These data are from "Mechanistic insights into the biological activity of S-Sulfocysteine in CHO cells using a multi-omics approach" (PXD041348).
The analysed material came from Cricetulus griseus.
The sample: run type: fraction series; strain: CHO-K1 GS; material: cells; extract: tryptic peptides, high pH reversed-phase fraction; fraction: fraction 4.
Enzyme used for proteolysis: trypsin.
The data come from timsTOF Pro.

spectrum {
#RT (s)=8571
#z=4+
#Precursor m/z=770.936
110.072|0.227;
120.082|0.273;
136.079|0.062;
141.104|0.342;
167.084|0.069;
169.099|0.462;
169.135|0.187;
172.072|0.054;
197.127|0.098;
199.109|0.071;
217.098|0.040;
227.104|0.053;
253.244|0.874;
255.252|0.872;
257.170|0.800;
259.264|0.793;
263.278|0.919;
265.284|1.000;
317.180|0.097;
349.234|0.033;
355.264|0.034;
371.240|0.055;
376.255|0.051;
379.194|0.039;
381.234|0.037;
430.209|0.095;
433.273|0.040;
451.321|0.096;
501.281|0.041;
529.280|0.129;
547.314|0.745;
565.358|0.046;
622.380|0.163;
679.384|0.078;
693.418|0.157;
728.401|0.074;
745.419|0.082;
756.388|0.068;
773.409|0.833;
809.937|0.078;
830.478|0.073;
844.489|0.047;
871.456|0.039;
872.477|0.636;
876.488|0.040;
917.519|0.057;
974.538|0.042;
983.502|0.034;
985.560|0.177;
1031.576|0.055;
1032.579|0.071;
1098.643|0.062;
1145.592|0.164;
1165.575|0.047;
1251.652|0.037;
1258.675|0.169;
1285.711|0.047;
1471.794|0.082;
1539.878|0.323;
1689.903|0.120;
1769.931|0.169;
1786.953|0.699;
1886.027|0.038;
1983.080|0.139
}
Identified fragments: 451.32 y1, 565.36 y2, 622.38 y3, 693.42 y4, 830.48 y5, 917.52 y6, 974.54 y7, 1145.59 y9, 1258.68 y10, 679.38 y11++, 1471.79 y12, 809.94 y13++, 1689.90 y14, 1786.95 y15, 1886.03 y16, 1983.08 y17, 376.26 b1, 433.27 b2, 547.31 b3, 773.41 b5, 872.48 b6, 985.56 b7, 1098.64 b8, 1769.93 y15-NH3, 756.39 b5-NH3, 745.42 a5, 844.49 a6, 141.10 PA-CO internal, 169.10 PA internal, 169.14 PV-CO internal, 172.07 GN internal, 197.13 PV internal, 199.11 PE-CO internal, 227.10 PE internal, 430.21 PAFN internal, 529.28 PAFNV internal, 110.07 Imm-H, 120.08 Imm-F
What it could be:
1) [TMTpro]-AGNPEVILPVPAFNVINGGSHAGNK[TMTpro] - high, 99%
Modified residues: a TMTpro tag on the N-terminus and a TMTpro tag on K25 | Formula: C126[13C]14H224N34[15N]4O39 | Theoretical neutral mass: 3079.7064 Da | Bonds covered: 22 of 24 | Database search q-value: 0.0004 | Cleavage: one end was not made by the enzyme